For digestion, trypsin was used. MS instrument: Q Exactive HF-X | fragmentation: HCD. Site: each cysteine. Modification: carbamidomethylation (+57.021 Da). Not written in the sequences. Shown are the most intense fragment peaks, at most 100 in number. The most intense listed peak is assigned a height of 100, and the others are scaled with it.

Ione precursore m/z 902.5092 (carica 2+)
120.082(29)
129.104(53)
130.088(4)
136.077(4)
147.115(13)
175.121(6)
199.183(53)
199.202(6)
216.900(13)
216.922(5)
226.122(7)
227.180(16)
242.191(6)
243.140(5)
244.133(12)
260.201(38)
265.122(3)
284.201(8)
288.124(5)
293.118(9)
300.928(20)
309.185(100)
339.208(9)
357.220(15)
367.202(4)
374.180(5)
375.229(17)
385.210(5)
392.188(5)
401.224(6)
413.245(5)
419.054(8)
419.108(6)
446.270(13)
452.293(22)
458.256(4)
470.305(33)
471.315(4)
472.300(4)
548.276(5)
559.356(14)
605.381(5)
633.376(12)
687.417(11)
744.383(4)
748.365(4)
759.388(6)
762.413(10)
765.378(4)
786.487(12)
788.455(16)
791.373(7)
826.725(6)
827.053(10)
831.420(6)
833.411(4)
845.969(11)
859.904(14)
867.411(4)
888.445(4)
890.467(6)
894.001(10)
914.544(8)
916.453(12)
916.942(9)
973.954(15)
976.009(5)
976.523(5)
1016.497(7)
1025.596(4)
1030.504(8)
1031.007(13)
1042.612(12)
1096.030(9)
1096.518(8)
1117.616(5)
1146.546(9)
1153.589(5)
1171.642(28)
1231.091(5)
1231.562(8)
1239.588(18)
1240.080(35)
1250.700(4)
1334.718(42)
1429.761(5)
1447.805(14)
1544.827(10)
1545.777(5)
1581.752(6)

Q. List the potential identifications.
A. IDKLYEQQVQLADLK
Estimated confidence: confident

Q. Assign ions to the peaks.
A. [(129.104, "y1-H2O"), (1334.718, "y11"), (260.201, "y2"), (470.305, "b4"), (1171.642, "y10"), (452.293, "b4-H2O"), (375.229, "y3"), (788.455, "y13^2"), (357.220, "b3"), (559.356, "y5"), (1447.805, "y12"), (446.270, "y4"), (147.115, "y1"), (1042.612, "y9"), (786.487, "y7"), (633.376, "b5"), (687.417, "y6"), (845.969, "y14^2"), (762.413, "b6"), (1544.827, "b13"), (894.001, "prec-NH3^2"), (339.208, "b3-H2O"), (914.544, "y8"), (890.467, "b7"), (242.191, "y2-H2O"), (1117.616, "b9"), (413.245, "int LADL"), (136.077, "imm Y"), (130.088, "y1-NH3")]